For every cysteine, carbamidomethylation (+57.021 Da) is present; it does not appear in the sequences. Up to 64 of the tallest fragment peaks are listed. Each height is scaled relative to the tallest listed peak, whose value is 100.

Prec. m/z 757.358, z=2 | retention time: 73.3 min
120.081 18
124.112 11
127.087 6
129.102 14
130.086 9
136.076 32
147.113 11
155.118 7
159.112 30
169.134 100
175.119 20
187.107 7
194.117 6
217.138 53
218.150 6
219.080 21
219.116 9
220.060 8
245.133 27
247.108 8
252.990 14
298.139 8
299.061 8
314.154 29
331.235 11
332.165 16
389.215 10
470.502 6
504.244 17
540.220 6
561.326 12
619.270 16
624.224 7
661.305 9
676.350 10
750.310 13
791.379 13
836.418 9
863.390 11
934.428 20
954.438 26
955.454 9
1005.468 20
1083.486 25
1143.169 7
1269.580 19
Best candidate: LMSVEYDDTELAK 0.99
Modifications: none
Elemental formula: C65H104N14O25S
Monoisotopic mass: 1512.7018 Da
Explained intensity: 42%
Residues the ladder does not order: L1-M2, T9-E10
Ion assignments: 147.113 y1 | 218.150 y2 | 331.235 y3 | 561.326 y5 | 676.350 y6 | 791.379 y7 | 954.438 y8 | 1083.486 y9 | 1269.580 y11 | 245.133 b2 | 332.165 b3 | 129.102 y1-18 | 130.086 y1-17 | 314.154 b3-18 | 217.138 a2 | 136.076 imm(Y)

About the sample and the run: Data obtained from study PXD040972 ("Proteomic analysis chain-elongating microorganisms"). Sample conditions: organism: Clostridium kluyveri-dominated enrichment culture; material: cell pellet; medium: mineral medium. The protease used was trypsin. Mass spectrometer Q Exactive, fragmentation HCD.